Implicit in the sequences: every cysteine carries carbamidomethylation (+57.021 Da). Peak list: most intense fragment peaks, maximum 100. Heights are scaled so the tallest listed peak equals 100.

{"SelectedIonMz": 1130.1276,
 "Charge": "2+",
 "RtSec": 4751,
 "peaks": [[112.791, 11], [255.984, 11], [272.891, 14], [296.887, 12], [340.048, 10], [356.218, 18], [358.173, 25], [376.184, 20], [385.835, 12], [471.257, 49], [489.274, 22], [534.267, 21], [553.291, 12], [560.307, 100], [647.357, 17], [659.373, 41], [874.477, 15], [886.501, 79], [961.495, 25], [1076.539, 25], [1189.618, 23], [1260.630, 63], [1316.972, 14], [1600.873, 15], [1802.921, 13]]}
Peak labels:
y5	534.267
y6	647.357
y8	874.477
y10	1076.539
y11	1189.618
y15	1600.873
b3	376.184
b4	489.274
b5	560.307
b6	659.373
b8	886.501
b3-H2O	358.173
b4-H2O	471.257
Sequence: (ac)-VFSLAVNLIAIDSQVLCGAVK (0.90)
Modified residues: acetylation on the N-terminus; Elemental formula: C102H171N25O30S; Mass error: +2.7 ppm; Matched intensity: 68%

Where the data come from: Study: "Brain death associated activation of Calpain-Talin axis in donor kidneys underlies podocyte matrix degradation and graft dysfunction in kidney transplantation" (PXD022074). This one is from Homo sapiens. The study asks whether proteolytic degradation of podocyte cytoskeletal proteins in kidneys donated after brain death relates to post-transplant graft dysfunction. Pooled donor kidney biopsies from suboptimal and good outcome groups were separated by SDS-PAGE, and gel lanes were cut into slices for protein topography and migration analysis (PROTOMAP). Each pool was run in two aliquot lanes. Experimental condition: run type: fraction series; material: kidney cortex biopsy, pooled; fraction: gel slice 06. Proteins were cut into peptides with trypsin. Acquisition was done on Q Exactive HF.